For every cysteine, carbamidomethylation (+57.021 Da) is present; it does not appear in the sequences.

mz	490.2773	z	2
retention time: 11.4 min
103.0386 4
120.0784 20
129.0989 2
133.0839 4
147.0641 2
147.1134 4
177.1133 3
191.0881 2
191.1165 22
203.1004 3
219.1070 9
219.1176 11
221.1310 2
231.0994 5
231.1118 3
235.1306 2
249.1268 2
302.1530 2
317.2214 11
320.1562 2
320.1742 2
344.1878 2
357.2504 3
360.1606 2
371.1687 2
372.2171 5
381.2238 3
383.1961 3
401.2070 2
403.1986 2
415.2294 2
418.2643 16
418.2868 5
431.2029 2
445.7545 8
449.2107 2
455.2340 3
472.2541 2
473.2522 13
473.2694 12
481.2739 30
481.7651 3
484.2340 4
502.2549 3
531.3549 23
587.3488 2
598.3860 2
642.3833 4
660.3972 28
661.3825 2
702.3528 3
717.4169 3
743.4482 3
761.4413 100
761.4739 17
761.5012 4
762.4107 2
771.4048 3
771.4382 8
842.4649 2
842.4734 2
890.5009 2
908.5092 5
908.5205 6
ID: AFTEITGIK
Posterior probability: 0.99
Could also be: -
Molecular formula: C45H74N10O14 | Theoretical neutral mass: 978.5386 Da | Error: +1.5 ppm | Share of listed intensity explained: 64% | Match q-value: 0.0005
Interpreted peaks: Imm-F 120.08 | y1 147.11 | a2 191.12 | internal TE 231.10 | b3-H2O 302.15 | y3 317.22 | b3 320.16 | y7-H2O++ 372.22 | y7++ 381.22 | internal EITG 401.21 | y4 418.26 | y8-H2O++ 445.75 | b4 449.21 | prec-H2O++ 481.27 | prec-NH3++ 481.77 | y5 531.35 | y6-H2O 642.38 | y6 660.40 | b7-H2O 702.35 | y7 761.44 | y8-H2O 890.50 | y8 908.51

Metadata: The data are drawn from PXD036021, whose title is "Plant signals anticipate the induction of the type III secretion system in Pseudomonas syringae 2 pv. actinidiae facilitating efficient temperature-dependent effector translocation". Organism of origin: Pseudomonas syringae. Experimental condition: material: culture supernatant (secretome); medium: hrp-inducing minimal medium (HIM). Digestion was done with trypsin. The experiment used TripleTOF 5600 as its mass spectrometer.